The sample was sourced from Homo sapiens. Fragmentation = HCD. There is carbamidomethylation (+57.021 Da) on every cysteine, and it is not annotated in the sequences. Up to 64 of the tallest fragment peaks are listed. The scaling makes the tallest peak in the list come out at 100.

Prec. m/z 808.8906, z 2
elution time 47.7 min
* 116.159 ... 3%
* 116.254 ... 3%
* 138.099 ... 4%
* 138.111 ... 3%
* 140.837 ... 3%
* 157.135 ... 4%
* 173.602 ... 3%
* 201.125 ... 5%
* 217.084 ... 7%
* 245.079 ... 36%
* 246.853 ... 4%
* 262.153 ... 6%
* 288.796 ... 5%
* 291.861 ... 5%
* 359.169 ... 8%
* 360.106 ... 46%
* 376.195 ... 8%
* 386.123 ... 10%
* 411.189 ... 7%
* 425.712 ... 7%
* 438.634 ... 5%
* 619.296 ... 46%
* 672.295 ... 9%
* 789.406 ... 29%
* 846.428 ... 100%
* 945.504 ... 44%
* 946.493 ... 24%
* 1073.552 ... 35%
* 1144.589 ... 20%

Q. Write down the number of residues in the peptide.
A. 16 residues.

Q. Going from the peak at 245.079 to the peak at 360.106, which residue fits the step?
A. The step is 115.027; aspartate (D) has residue mass 115.027 and matches it.

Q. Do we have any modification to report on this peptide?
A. No, none to report.

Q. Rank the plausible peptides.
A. DEDLAGAVGGLGWNSR - 99%

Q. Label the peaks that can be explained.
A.
y2	262.15
y3	376.20
y5	619.30
y7	789.41
y8	846.43
y9	945.50
y11	1073.55
y12	1144.59
b2	245.08
b3	360.11
b7	672.30
y3-17	359.17
a2	217.08